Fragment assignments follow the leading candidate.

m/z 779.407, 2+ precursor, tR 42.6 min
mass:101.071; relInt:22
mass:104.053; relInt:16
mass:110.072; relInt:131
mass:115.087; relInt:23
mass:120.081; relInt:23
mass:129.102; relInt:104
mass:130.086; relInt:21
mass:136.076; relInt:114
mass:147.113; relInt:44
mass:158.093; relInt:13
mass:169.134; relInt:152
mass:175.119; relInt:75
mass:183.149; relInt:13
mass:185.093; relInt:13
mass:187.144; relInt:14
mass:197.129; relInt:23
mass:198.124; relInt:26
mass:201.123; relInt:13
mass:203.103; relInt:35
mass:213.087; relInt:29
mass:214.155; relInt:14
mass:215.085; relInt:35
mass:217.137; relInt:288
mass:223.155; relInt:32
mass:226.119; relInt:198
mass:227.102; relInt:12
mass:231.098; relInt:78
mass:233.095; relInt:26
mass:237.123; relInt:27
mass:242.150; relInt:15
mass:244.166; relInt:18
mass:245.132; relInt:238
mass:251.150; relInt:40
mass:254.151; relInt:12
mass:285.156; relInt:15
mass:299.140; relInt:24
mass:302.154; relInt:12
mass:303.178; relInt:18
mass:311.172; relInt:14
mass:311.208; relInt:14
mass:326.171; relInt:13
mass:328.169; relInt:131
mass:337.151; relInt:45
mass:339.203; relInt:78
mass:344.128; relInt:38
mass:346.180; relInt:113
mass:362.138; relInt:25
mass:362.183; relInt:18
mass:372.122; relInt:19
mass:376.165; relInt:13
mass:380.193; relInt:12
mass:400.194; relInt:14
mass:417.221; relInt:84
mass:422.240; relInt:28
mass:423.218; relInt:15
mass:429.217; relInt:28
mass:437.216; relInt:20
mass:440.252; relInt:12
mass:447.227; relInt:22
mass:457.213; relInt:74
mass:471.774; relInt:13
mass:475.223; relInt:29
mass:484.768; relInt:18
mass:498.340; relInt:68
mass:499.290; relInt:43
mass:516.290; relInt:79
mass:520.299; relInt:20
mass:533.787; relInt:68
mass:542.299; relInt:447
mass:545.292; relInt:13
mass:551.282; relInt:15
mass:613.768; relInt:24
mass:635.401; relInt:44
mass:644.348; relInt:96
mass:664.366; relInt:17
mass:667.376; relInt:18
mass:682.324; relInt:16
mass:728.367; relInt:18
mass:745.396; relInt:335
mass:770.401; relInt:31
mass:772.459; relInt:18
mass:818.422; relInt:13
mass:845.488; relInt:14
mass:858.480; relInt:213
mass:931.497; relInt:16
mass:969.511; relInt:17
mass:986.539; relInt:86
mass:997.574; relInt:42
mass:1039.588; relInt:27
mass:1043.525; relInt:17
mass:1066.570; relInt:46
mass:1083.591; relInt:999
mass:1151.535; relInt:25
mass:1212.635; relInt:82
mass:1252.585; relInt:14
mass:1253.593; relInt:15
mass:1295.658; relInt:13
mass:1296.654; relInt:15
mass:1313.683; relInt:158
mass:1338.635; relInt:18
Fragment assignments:
* 175.119 = y_1
* 303.178 = y_2
* 417.221 = y_3
* 516.290 = y_4
* 644.348 = y_5
* 745.396 = y_6
* 858.480 = y_7
* 986.539 = y_8
* 1083.591 = y_9
* 542.299 = y_9++
* 1212.635 = y_10
* 1313.683 = y_11
* 245.132 = b_2
* 346.180 = b_3
* 475.223 = b_4
* 158.093 = y_1-NH3
* 400.194 = y_3-NH3
* 728.367 = y_6-NH3
* 969.511 = y_8-NH3
* 484.768 = y_8-H2O++
* 1066.570 = y_9-NH3
* 533.787 = y_9-NH3++
* 1296.654 = y_11-NH3
* 328.169 = b_3-H2O
* 457.213 = b_4-H2O
* 682.324 = b_6-H2O
* 217.137 = a_2
* 447.227 = a_4
* 770.401 = p-H2O++
* 198.124 = internal-PQ-CO
* 203.103 = internal-TE-CO
* 213.087 = internal-TE-H2O
* 214.155 = internal-QI-CO
* 215.085 = internal-MT-H2O
* 226.119 = internal-PQ
* 227.102 = internal-EP
* 231.098 = internal-TE
* 233.095 = internal-MT
* 242.150 = internal-QI
* 339.203 = internal-PQI
* 344.128 = internal-MTE-H2O
* 362.138 = internal-MTE
* 440.252 = internal-PQIT
* 667.376 = internal-PQITQV
* 101.071 = Imm-Q
* 104.053 = Imm-M
Candidate: IMTEPQITQVNQR 99%
Modified residues: none | Formula: C65H112N20O22S | Monoisotopic mass: 1556.7981 Da | Taxon: Homo sapiens | Neutral mass: 1556.799 Da | Order not fixed by the main ion series: I1-M2

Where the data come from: The analysed material came from Homo sapiens. The study tests whether extracting human tissue proteins with Triton X-100/TBS buffer, enriching low-abundance proteins with ProteoMiner and fractionating peptides helps find 'missing proteins' not yet confirmed by mass spectrometry. Bladder, colon, kidney and liver tissues were each analysed as many peptide fractions. Candidates were then checked by PRM. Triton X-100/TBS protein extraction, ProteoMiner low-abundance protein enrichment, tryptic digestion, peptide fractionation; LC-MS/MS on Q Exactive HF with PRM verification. Recorded for this sample: material: bladder tissue; method: LC-MS/MS, Q Exactive HF. Ion dissociation was performed by HCD.